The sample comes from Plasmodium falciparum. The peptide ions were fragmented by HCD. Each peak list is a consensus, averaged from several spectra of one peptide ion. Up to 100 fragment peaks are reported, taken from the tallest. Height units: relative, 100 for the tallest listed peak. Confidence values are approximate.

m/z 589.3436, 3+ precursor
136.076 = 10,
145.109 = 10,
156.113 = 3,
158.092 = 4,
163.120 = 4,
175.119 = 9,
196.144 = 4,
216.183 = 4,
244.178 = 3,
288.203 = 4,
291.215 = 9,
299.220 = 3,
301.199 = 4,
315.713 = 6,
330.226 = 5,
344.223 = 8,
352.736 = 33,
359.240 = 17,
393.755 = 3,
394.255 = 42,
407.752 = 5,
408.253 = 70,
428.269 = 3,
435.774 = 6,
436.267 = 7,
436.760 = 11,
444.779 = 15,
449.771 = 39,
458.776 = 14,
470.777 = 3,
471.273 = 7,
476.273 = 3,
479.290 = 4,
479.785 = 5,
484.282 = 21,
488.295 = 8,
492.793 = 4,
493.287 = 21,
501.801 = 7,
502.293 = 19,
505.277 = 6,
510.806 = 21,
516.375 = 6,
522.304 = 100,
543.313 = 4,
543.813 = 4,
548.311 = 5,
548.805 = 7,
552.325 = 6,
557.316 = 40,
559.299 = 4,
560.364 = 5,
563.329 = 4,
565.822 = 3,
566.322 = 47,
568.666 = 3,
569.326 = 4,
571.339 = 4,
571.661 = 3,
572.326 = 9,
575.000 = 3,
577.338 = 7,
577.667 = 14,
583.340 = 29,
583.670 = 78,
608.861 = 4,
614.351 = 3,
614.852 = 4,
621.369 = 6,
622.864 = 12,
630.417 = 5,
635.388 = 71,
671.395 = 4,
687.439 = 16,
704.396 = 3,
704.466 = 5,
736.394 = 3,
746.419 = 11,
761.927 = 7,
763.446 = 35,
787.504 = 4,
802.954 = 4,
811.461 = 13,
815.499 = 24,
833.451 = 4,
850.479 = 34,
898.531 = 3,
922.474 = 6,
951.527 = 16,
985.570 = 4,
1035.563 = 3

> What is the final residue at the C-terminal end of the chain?
Arginine, R.

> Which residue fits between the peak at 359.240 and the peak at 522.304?
Between the peaks lies a gap of 163.064, matching tyrosine (Y), for which the residue mass is 163.063.

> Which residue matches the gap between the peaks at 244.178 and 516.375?
The residue matching the gap of 272.197 is lysine (K) with an iTRAQ 4-plex tag, residue mass 272.197.

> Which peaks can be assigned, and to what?
- 175.12: y1 +R
- 288.20: y2 +I
- 359.24: y3 +A
- 522.30: y4 +Y
- 635.39: y5 +I
- 763.45: y6 +Q
- 850.48: y7 +S
- 951.53: y8 +T
- 761.93: y13 2+
- 244.18: b1 +[+144.1021]-V
- 516.38: b2 +K[+144.1021]
- 630.42: b4 +GG
- 315.71: b4 2+
- 687.44: b5 +G
- 344.22: b5 2+
- 815.50: b6 +Q
- 408.25: b6 2+
- 458.78: b7 2+ +T
- 502.29: b8 2+ +S
- 566.32: b9 2+ +Q
- 622.86: b10 2+ +I
- 704.40: b11 2+ +Y
- 158.09: y1-NH3
- 505.28: y4-NH3
- 746.42: y6-NH3
- 833.45: y7-NH3
- 898.53: b7-H2O
- 449.77: b7-H2O 2+
- 985.57: b8-H2O
- 493.29: b8-H2O 2+
- 557.32: b9-H2O 2+
- 614.35: b10-NH3 2+
- 216.18: a1
- 787.50: a6
- 583.34: prec-H2O 3+
- 583.67: prec-NH3 3+
- 330.23: K[+144.1021]G internal
- 136.08: Imm-Y
- 145.11: cleaved tag
- 614.85: b10-NH3 2+ isotope

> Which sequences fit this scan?
[+144.1021]-VK[+144.1021]GGGQTSQIYAIR (confidence 0.99)

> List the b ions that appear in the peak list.
b1, b2, b4, b5, b6, b7, b8, b9, b10 and b11.

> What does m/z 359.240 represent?
For m/z 359.240, the assignment is y3: the last 3 residues (AIR), charge 1+.

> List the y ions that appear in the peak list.
y1, y2, y3, y4, y5, y6, y7, y8 and y13.